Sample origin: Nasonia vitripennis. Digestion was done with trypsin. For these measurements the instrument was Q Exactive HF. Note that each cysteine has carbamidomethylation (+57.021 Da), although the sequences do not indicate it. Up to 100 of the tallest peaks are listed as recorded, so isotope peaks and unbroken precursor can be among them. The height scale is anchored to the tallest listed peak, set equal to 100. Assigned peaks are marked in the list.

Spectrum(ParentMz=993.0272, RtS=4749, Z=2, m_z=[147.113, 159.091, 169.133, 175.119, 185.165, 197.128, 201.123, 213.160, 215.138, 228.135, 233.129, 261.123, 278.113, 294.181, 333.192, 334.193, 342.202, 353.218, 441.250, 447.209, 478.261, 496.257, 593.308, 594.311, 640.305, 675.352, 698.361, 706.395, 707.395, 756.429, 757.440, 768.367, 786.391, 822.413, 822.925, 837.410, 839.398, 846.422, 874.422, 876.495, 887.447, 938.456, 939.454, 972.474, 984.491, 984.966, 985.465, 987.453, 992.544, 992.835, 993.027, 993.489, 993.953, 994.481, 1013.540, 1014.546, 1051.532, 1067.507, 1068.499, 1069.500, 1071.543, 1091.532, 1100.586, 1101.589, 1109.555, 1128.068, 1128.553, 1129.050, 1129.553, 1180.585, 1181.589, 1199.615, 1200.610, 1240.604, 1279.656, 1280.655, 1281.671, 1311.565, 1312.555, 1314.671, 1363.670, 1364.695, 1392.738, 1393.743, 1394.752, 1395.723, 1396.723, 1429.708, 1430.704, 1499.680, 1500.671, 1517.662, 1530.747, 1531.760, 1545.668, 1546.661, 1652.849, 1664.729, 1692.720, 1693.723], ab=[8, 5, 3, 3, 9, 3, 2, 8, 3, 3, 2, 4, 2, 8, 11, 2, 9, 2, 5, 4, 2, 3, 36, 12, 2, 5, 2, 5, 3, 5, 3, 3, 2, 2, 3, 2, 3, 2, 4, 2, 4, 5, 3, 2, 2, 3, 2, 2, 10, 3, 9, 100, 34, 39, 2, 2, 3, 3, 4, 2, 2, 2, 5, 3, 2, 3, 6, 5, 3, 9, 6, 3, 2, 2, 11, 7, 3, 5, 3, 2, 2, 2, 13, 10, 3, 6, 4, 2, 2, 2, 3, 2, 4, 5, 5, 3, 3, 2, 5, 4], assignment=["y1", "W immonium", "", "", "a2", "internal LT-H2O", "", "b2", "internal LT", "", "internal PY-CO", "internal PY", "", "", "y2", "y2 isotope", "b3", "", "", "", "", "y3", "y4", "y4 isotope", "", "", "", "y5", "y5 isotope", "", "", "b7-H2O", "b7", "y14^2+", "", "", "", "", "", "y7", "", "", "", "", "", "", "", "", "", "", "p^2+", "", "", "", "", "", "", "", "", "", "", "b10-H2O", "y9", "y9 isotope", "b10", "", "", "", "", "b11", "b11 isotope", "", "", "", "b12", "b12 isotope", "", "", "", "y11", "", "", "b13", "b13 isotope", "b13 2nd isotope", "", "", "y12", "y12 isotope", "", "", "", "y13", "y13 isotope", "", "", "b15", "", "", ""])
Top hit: IVELTDDVSHAVIPYWK 99%
Formula: C93H141N21O27 | Calculated mass: 1984.0306 Da | Precursor error: +4.7 ppm | Share of listed intensity explained: 39% | Backbone bonds with an ion: 14 of 16 | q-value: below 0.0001 | Protein: Alanine--tRNA ligase (A0A7M7QGL2) | Residues: 798-814 | Taxon: Nasonia vitripennis | Order not shown by the fragments: I1-V2, S9-H10